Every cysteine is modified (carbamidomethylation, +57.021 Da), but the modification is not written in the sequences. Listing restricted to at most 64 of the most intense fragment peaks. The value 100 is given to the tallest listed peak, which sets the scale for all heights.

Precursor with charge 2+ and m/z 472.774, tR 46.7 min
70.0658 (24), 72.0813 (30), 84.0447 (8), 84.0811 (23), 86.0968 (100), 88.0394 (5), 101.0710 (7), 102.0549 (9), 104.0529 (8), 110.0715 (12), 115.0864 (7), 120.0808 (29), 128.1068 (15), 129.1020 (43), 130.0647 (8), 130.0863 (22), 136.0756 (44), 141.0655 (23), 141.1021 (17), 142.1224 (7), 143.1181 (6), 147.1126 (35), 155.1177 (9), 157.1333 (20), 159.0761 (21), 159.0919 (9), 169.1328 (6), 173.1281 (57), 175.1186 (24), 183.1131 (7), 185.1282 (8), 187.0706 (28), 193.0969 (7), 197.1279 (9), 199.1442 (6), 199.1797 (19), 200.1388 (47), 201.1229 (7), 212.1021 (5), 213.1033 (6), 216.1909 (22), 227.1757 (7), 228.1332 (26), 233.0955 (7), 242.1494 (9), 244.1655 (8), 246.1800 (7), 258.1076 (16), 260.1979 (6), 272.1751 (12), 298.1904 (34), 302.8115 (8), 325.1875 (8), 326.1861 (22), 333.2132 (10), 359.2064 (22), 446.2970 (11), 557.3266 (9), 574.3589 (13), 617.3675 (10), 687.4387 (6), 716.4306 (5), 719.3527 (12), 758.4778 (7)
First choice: ADALQLSVK
Confidence: 0.99
Close rivals: n/a
Mods: none
Chemical formula: C41H73N11O14
Explained intensity: 37%
Bonds covered: 7 of 8
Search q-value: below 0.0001
Protein: Bifunctional arginine demethylase and lysyl-hydroxylase JMJD6 (Jmjd6, Q9ERI5)
Residues: 49-57
Protein's organism: Mus musculus
Ion assignments: y1 at 147.1126, y2 at 246.1800, y3 at 333.2132, y4 at 446.2970, y5 at 574.3589, y6 at 687.4387, y7 at 758.4778, b2 at 187.0706, b3 at 258.1076, y1-H2O at 129.1020, y1-NH3 at 130.0863, y5-NH3 at 557.3266, a2 at 159.0761, imm(V) at 72.0813, imm(Q-NH3) at 84.0447, imm(K-NH3) at 84.0811, imm(L/I) at 86.0968, imm(D) at 88.0394, imm(Q) at 101.0710

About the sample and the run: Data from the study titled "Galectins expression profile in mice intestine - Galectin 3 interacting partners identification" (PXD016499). The sample derives from Mus musculus. Sample conditions: strain: C57BL/6; material: jejunum enterocytes. Proteins were subjected to digestion with trypsin. The technique used to fragment the peptides was HCD.